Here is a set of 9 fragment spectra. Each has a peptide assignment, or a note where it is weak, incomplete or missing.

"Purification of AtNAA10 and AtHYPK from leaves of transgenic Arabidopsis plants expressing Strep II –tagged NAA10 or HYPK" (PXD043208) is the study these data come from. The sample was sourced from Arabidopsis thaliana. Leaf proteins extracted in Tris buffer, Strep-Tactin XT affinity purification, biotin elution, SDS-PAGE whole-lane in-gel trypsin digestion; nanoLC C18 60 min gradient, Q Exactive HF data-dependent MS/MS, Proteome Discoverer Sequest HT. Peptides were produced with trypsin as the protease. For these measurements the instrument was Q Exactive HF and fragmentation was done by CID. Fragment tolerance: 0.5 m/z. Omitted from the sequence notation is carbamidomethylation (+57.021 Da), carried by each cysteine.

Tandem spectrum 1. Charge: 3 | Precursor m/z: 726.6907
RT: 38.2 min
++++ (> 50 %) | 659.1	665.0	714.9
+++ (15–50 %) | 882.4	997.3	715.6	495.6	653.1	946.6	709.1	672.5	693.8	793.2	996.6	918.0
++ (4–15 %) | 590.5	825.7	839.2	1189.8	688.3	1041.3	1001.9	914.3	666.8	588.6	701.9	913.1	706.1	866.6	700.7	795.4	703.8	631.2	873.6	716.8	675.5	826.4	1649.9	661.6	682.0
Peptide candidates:
1) VSTGASSN(deam)AAKVDGPSSAEGKEK, probability 75%
Labelled peaks: y6 = 661.6, y10++ = 495.6, y13++ = 666.8, y14++ = 701.9, y18++ = 882.4, y18+++ = 588.6, y20+++ = 631.2, y21++ = 996.6, y21+++ = 665.0, b13 = 1189.8, b15++ = 672.5, b16++ = 715.6, y5 or b7 = 590.5, y16++ or b18++ = 795.4

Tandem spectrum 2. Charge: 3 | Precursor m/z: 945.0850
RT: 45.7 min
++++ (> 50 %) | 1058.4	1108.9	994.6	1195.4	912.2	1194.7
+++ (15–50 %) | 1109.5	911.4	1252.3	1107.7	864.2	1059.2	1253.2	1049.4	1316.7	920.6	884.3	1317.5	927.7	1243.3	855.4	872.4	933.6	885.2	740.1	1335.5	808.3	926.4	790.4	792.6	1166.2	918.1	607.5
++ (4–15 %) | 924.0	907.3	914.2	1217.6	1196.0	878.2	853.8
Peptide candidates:
1) SNEN(deam)GDTPNHPM(ox)GQTELSDGQLEAFK, probability 25%
2) SNENGDTPNHPM(ox)GQ(deam)TELSDGQLEAFK, probability 20%
3) SNENGDTPN(deam)HPM(ox)GQTELSDGQLEAFK, probability 15%
4) SNENGDTPNHPM(ox)GQTELSDGQLEAFK with an M+1 precursor, probability 5%
Labelled peaks (top candidate): y5 = 607.5, y7 = 792.6, y8 = 907.3, y9 = 994.6, y10 = 1107.7, y16++ = 884.3, y19++ = 1058.4, y20++ = 1108.9, y21++ = 1166.2, y22++ = 1194.7, y23++ = 1252.3, y24++ = 1316.7, y24+++ = 878.2, b16++ = 864.2, b17++ = 920.6, b15-H2O++ = 790.4, b17-H2O++ = 911.4

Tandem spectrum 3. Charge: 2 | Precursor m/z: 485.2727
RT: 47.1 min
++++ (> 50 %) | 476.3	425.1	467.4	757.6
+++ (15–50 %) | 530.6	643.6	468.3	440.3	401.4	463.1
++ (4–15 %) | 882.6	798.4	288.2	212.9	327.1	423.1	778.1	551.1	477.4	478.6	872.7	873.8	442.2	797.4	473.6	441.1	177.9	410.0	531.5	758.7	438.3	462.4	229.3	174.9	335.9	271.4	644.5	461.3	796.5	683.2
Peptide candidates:
1) PDNLEILR, probability 99%
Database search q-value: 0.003; Stretches of unproven order: none
Labelled peaks: y1 = 174.9, y2 = 288.2, y3 = 401.4, y4 = 530.6, y5 = 643.6, y6 = 757.6, y7 = 872.7, b2 = 212.9, b3 = 327.1, b4 = 440.3, y2-NH3 = 271.4, b4-NH3 = 423.1, precursor-H2O++ = 476.3, b4 M+1 = 441.1, y4 M+1 = 531.5, y5 M+1 = 644.5, y6 M+1 = 758.7

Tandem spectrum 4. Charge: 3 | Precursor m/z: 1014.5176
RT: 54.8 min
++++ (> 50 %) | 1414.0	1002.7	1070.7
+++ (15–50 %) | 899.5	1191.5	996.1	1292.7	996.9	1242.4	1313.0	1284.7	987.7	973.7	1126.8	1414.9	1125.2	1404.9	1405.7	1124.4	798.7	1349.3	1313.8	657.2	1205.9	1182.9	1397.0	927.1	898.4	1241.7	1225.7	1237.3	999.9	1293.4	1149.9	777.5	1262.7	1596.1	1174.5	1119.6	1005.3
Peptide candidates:
1) SKELTTEIDNN(deam)IEQISSYKSEITELR, probability 55%
2) SKELTTEIDN(deam)NIEQISSYKSEITELR, probability 25%
The fragments leave the site open.
Labelled peaks (top candidate): y10 = 1225.7, y13++ = 777.5, y15++ = 898.4, y18++ = 1070.7, y20++ = 1191.5, y21++ = 1242.4, y22++ = 1292.7, y23++ = 1349.3, y24++ = 1414.0, b21++ = 1205.9, b22++ = 1262.7, y24-H2O++ = 1404.9, b23++ or y11 = 1313.0

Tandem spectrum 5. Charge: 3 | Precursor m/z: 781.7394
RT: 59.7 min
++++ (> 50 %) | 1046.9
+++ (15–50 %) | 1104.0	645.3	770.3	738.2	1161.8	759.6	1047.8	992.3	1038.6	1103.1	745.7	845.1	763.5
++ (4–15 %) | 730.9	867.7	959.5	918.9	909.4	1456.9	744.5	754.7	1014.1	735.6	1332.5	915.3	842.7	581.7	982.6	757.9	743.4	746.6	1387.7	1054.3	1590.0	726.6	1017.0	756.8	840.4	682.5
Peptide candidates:
1) HIEFQVLADKFGNVVHFGER with an M+1 precursor, probability 40%
2) HIEFQVLADKFGN(deam)VVHFGER, probability 5%
3) HIEFQ(deam)VLADKFGNVVHFGER, probability 5%
Labelled peaks (top candidate): y5 = 645.3, y6 = 744.5, y10 = 1161.8, y10++ = 581.7, y18++ = 1046.9, y19++ = 1103.1, b6 = 754.7, b7 = 867.7, a6 or y6-H2O = 726.6

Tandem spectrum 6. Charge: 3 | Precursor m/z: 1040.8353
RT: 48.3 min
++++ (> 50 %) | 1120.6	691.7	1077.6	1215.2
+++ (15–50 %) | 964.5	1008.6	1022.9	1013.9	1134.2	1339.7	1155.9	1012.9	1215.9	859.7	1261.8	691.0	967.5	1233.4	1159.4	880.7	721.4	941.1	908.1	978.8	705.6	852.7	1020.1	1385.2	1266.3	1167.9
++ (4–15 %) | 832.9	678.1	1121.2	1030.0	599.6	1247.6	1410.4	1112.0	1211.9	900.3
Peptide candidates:
1) HSSSISPALSPQPLGSYGSYGQNIPM(ox)GSQR with an M+1 precursor, probability 90%
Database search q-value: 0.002; Stretches of unproven order: H1-S6, P7-L9, P11-Q12, P13-L14, G15-I24, P25-R30
Labelled peaks: y6 = 691.7, y16++ = 859.7, y18++ = 964.5, y21++ = 1120.6, b6 = 599.6, b9 = 880.7, b10 = 967.5, b24++ = 1215.2, a9 = 852.7

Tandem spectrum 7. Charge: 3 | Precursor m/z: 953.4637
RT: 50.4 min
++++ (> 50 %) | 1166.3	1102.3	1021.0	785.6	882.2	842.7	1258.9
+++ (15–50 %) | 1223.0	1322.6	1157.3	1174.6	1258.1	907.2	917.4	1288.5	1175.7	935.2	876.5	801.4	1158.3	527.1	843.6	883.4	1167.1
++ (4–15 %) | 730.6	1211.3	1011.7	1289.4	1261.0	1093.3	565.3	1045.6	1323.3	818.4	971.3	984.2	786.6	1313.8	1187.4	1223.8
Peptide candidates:
1) TLQALQYVQEN(deam)PDEVCPAGWKPGEK, probability 75%
2) TLQALQYVQ(deam)ENPDEVCPAGWKPGEK, probability 10%
The fragments leave the site open.
Labelled peaks (top candidate): y7 = 801.4, y10++ = 565.3, y14++ = 785.6, y15++ = 842.7, y17++ = 971.3, y18++ = 1021.0, y19++ = 1102.3, y20++ = 1166.3, y21++ = 1223.0, y22++ = 1258.9, y23++ = 1322.6, y23+++ = 882.2, b5 = 527.1, b7 = 818.4, b8 = 917.4, b9 = 1045.6, b10 = 1174.6, y23-H2O++ = 1313.8, b10 M+1 = 1175.7

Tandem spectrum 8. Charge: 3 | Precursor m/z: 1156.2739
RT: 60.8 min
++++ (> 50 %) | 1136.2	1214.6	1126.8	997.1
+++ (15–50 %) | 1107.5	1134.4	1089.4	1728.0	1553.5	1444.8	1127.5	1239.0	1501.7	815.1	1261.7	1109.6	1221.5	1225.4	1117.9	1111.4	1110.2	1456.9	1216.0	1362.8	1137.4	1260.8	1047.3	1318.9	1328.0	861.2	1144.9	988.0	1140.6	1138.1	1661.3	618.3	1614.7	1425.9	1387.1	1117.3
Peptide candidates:
1) EGDAIKEGQVIGYLHQLGTELPVTSDVAGEVLK with an M+1 precursor, probability 75%
2) EGDAIKEGQ(deam)VIGYLHQLGTELPVTSDVAGEVLK, probability 5%
3) EGDAIKEGQVIGYLHQ(deam)LGTELPVTSDVAGEVLK, probability 5%
Labelled peaks (top candidate): y12 = 1214.6, y13 = 1328.0, y14 = 1456.9, y16 = 1614.7, y17 = 1728.0, y19++ = 997.1, b11 = 1140.6, b17+++ = 618.3, b21++ = 1126.8, b25++ = 1318.9, b27++ = 1425.9, b32+++ = 1107.5, y24-H2O++ = 1260.8, b16-H2O++ = 861.2

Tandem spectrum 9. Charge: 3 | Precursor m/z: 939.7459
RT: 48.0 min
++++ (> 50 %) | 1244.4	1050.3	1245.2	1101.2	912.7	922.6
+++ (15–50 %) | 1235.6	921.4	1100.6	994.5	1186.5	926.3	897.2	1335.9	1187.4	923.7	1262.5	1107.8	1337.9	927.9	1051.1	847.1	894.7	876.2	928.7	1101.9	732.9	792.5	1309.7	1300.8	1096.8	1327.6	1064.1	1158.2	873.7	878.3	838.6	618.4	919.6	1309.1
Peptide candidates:
1) SNEN(deam)GDTPNHPMGQTELSDGQLEAFK, probability 85%
2) SN(deam)ENGDTPNHPMGQTELSDGQLEAFK, probability 10%
The fragments leave the site open.
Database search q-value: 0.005; Stretches of unproven order: S1-E3, P8-H10, P11-Q14, T15-E16, S18-D19, G20-A24, F25-K26
Labelled peaks (top candidate): y7 = 792.5, y9 = 994.5, y10 = 1107.8, y12 = 1337.9, y16++ = 876.2, y19++ = 1050.3, y20++ = 1100.6, y21++ = 1158.2, y22++ = 1186.5, y23++ = 1244.4, b6 = 618.4, b17++ = 912.7, b24++ = 1262.5, b16-H2O++ = 847.1